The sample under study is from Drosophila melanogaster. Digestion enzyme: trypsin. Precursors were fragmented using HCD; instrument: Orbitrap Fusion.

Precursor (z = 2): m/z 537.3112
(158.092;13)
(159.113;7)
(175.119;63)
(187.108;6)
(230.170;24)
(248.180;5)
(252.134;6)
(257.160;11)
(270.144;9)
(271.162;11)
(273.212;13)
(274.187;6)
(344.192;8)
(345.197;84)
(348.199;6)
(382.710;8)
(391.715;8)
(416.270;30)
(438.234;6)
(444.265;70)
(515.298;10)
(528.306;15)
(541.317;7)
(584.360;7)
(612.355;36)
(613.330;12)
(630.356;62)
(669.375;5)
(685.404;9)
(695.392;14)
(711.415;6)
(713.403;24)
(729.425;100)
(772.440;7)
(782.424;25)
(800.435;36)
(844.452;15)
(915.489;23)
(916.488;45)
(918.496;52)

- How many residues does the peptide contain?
  Residues: 8.

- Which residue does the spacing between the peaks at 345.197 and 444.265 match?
  Gap: 99.068 | Match: valine (V) | Residue mass: 99.068

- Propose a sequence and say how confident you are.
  {"(+229.16)-DVPATSVR": "99%"}

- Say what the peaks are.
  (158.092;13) [y1-NH3]
(159.113;7) [internal SV-CO]
(175.119;63) [y1]
(187.108;6) [internal SV]
(230.170;24) [whole tag]
(248.180;5) [unknown]
(252.134;6) [internal PAT-H2O]
(257.160;11) [y2-NH3]
(270.144;9) [internal PAT]
(271.162;11) [unknown]
(273.212;13) [unknown]
(274.187;6) [y2]
(344.192;8) [y3-NH3]
(345.197;84) [b1]
(348.199;6) [unknown]
(382.710;8) [unknown]
(391.715;8) [unknown]
(416.270;30) [a2]
(438.234;6) [unknown]
(444.265;70) [b2]
(515.298;10) [y5-H2O]
(528.306;15) [prec-H2O++]
(541.317;7) [b3]
(584.360;7) [a4]
(612.355;36) [b4]
(613.330;12) [y6-NH3]
(630.356;62) [y6]
(669.375;5) [unknown]
(685.404;9) [a5]
(695.392;14) [b5-H2O]
(711.415;6) [y7-H2O]
(713.403;24) [b5]
(729.425;100) [y7]
(772.440;7) [a6]
(782.424;25) [b6-H2O]
(800.435;36) [b6]
(844.452;15) [unknown]
(915.489;23) [unknown]
(916.488;45) [unknown]
(918.496;52) [unknown]

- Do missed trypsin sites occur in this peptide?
  Zero missed sites.

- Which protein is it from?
  Smooth, isoform T (sm, A0A0B4K7I2), residues 463 to 470.

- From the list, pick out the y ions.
  y1, y2, y6 and y7.